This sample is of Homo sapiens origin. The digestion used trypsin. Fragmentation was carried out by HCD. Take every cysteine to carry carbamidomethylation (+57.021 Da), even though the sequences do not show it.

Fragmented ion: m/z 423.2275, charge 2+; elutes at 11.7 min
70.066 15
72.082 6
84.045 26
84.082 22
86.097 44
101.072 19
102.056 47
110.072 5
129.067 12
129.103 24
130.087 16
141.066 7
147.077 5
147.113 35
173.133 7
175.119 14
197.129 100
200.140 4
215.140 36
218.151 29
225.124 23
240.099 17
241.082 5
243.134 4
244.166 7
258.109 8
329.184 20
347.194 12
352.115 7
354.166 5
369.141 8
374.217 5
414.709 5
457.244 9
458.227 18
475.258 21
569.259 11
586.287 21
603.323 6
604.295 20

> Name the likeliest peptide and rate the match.
1. ELQTAQR 90%

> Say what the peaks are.
102.056 is a1, 86.097 is L/I immonium, 215.140 is a2, 84.045 is E-18 immonium, 225.124 is b2-18, 586.287 is y5-17, 475.258 is y4, 101.072 is Q immonium, 175.119 is y1, 603.323 is y5, 374.217 is y3, 354.166 is b3-17, 414.709 is precursor-17^2, 243.134 is b2